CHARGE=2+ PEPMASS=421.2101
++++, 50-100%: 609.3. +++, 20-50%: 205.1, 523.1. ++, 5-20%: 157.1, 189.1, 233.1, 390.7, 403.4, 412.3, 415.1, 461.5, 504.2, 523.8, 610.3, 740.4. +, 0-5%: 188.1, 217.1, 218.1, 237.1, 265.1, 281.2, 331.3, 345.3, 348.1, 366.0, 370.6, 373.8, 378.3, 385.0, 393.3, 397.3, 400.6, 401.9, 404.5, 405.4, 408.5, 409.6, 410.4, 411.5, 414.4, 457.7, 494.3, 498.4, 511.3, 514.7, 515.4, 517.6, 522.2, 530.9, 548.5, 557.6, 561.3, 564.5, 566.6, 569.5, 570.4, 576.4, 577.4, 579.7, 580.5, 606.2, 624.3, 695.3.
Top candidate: TMDYIAK
Reliability: 99%
Modifications: none
Formula: C37H60N8O12S
Calculated monoisotopic mass: 840.4051 Da
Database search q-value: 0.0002
From protein: cysteine-S-conjugate beta-lyase (malY, Q184L6)
Species: Clostridioides difficile
Precursor neutral mass: 840.406 Da
Order not fixed by the main ion series: Y4-K7
What each peak is:
205.1,a2+
233.1,b2+
348.1,b3+
494.3,y4+
609.3,y5+
610.3,y5+ isotope
740.4,y6+

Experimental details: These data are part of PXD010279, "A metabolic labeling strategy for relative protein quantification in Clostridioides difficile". The sample originates from Clostridioides difficile 630. Experimental condition: strain: 630Δerm; material: cells; extract: cytosolic protein fraction; medium: brain heart infusion (BHI) complex medium; time: late exponential phase; internal standard: 15N-labelled cells grown on 15N-CDCM. Digested with trypsin. Acquisition: CID on LTQ Orbitrap Velos. MS2 resolution: low (0.5 m/z tolerance).